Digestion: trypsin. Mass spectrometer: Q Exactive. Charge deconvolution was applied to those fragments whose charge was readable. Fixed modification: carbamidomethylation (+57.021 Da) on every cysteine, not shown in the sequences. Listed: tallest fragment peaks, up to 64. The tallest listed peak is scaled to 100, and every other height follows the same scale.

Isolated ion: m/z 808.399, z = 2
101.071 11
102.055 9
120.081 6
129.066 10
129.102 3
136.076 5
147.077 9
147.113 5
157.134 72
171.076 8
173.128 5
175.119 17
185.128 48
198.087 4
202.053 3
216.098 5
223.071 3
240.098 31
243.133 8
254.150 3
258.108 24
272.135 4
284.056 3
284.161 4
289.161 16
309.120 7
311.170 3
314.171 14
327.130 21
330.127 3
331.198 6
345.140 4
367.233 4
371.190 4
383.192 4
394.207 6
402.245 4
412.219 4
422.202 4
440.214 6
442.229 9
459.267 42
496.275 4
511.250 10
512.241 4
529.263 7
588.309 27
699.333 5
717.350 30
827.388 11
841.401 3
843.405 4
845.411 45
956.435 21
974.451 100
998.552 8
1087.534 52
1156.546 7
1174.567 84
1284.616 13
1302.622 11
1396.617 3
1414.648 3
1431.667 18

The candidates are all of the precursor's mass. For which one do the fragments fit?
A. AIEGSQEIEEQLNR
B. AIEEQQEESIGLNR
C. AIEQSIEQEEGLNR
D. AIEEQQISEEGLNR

Final answer: C, AIEQSIEQEEGLNR.

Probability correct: 99%
Peak annotations: 101.071: imm Q | 102.055: imm E | 157.134: a2 | 175.119: y1 | 185.128: b2 | 198.087: internal-QS-18 | 216.098: internal-QS | 240.098: internal-EQ-18 | 243.133: internal-IE | 258.108: internal-EQ | 272.135: y2-17 | 289.161: y2 | 314.171: b3 | 327.130: internal-EQS-18 | 345.140: internal-EQS | 371.190: internal-IEQ | 402.245: y3 | 442.229: b4 | 459.267: y4 | 511.250: b5-18 | 529.263: b5 | 588.309: y5 | 717.350: y6 | 845.411: y7 | 956.435: y8-18 | 974.451: y8 | 1087.534: y9 | 1174.567: y10 | 1284.616: y11-18 | 1302.622: y11 | 1414.648: y12-17 | 1431.667: y12